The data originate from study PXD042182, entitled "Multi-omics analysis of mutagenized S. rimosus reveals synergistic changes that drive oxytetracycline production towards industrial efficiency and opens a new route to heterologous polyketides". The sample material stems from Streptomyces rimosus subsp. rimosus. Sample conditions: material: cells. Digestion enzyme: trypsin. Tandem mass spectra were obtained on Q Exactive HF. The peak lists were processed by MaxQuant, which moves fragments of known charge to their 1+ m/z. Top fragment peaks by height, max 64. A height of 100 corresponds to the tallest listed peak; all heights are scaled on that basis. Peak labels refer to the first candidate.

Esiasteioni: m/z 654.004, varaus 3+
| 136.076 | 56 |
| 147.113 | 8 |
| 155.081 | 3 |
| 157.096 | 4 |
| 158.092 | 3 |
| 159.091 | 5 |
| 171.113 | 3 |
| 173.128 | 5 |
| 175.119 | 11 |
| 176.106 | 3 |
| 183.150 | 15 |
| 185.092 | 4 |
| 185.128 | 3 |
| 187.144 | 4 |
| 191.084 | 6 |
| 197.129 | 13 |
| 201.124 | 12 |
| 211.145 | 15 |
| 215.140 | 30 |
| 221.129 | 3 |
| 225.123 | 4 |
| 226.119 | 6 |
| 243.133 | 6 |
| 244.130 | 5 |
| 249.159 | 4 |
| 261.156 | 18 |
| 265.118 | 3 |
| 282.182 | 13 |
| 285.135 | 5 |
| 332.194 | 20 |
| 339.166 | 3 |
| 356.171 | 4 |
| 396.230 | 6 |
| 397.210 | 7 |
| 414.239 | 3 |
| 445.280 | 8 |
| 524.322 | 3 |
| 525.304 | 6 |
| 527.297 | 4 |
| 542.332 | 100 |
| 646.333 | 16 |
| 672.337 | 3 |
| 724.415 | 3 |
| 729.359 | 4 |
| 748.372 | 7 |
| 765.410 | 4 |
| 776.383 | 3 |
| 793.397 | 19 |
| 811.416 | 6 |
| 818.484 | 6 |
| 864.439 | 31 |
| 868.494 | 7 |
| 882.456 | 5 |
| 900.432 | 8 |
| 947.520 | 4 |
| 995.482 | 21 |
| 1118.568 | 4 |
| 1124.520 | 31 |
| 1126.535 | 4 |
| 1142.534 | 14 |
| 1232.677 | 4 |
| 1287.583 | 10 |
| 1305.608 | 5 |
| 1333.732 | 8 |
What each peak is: 147.113 = y1; 261.156 = y2; 332.194 = y3; 445.280 = y4; 542.332 = y5; 818.484 = y7; 947.520 = y8; 243.133 = b2; 811.416 = b7; 882.456 = b8; 1142.534 = b10; 1305.608 = b11; 244.130 = y2-NH3; 525.304 = y5-NH3; 225.123 = b2-H2O; 339.166 = b3-H2O; 646.333 = b6-H2O; 793.397 = b7-H2O; 397.210 = b7-H2O 2+; 864.439 = b8-H2O; 995.482 = b9-H2O; 1124.520 = b10-H2O; 1287.583 = b11-H2O; 215.140 = a2; 171.113 = internal-GI; 183.150 = internal-LP-CO; 185.128 = internal-LA; 211.145 = internal-LP; 282.182 = internal-PLA; 285.135 = internal-HF; 356.171 = internal-HFA; 136.076 = imm Y
Putative peptide: ELNGIHFAMEYLPLANK
How sure: almost certain, 99%
Chemical formula: C90H138N22O25S
Calculated monoisotopic mass: 1958.9924 Da
Backbone bonds with an ion: 11 of 16
Source protein: Glutamate synthase (NADPH) small chain (gltB2, A0ABY3Z900)
Location: 251-267
Measured neutral mass: 1958.990 Da
Order not fixed by the main ion series: E1-L2, N3-F7